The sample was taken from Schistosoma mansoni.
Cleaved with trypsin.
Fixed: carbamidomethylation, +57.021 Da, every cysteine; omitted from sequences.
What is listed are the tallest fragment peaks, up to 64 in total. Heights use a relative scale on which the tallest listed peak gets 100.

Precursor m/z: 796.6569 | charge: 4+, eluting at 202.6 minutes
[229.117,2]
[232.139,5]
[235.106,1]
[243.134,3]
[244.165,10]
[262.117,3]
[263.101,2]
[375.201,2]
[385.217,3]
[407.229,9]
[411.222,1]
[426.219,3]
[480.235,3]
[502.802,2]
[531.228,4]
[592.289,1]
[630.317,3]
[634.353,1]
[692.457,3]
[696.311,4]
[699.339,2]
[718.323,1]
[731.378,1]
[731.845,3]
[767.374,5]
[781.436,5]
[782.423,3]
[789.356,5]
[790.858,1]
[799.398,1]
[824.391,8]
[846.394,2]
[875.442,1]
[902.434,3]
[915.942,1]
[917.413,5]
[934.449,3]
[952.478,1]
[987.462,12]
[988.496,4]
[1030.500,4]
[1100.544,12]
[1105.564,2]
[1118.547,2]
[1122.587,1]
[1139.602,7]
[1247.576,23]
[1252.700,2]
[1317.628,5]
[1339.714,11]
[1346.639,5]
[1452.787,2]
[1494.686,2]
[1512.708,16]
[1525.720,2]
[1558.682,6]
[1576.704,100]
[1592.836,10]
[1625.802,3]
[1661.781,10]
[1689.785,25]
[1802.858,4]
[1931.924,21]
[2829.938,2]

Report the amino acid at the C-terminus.
Lysine, i.e. K.

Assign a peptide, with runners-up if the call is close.
RLDTSGHGYLM[Oxidation]VDDILEIGTSLFNIYPK
Confidence in the match: firm, 99%

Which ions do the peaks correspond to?
mz,ion
1576.704,b14
1689.785,b15
1247.576,b11
1931.924,b17
1512.708,b14-CH4SO
1100.544,b10
987.462,b9
1661.781,a15
244.165,y2
407.229,y3
824.391,b8
1139.602,y10
1558.682,b14-H2O
781.436,y6
1346.639,b12
767.374,b7
1802.858,b16
385.217,b3
630.317,b6
262.117,FN internal
243.134,LE internal
375.201,LFN internal
229.117,LD internal
1252.700,y11
634.353,y5
1122.587,y10-NH3

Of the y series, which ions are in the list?
y2, y3, y5, y6, y10 and y11.

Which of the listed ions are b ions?
b3, b6, b7, b8, b9, b10, b11, b12, b14, b15, b16 and b17.

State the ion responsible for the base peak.
You are looking at b14 at m/z 1576.704, which corresponds to the first 14 residues (RLDTSGHGYLMVDD), charge 1+.

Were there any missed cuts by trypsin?
Yes: after R1 (1 in all).